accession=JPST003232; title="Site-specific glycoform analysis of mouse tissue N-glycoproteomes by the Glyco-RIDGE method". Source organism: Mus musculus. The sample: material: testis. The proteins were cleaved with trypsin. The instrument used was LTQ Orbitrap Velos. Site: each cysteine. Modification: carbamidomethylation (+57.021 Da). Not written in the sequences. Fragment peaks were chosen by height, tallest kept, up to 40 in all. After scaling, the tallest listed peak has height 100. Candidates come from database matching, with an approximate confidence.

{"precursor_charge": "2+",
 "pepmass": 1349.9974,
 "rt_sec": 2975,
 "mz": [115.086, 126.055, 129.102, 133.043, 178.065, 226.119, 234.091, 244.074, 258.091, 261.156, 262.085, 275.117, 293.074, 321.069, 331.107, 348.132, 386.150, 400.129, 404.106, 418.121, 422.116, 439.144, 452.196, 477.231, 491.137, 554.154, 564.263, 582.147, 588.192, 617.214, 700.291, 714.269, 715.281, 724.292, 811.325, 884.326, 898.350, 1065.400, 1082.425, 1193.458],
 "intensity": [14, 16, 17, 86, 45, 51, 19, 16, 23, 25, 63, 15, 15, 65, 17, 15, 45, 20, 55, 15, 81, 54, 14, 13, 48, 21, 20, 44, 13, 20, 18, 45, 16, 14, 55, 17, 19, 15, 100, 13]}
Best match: CTCCPQPPPCCAQPTCCSSENK, 0.90
Chemical formula: C102H163N33O39S7 | Theoretical neutral mass: 2697.9831 Da | Error: -1.1 ppm | Intensity explained: 73% | Bond coverage: 10 of 21 | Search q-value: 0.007 | Protein match: Sperm mitochondrial-associated cysteine-rich protein (Smcp, P15265) | Location: 86-107 | Neutral mass: 2697.980 Da | Order not shown by the fragments: C1-T2, P5-P7, P8-Q13, P14-T15, S19-E20, N21-K22
Fragment assignments: y1-H2O = 129.102, a1 = 133.043, internal-PQ = 226.119, a2 = 234.091, b2-H2O = 244.074, internal-CP = 258.091, y2 = 261.156, b2 = 262.085, internal-CC-CO = 293.074, internal-CC = 321.069, internal-CPQ = 386.150, b3-H2O = 404.106, internal-CCP = 418.121, b3 = 422.116, internal-PPPC = 452.196, y4 = 477.231, a4 = 554.154, y5 = 564.263, b4 = 582.147, internal-PCCAQ = 617.214, internal-PPCCAQ = 714.269, y6 = 724.292, y7 = 884.326, y15^2+ = 898.350, y9-NH3 = 1065.400, y9 = 1082.425, y10-NH3 = 1193.458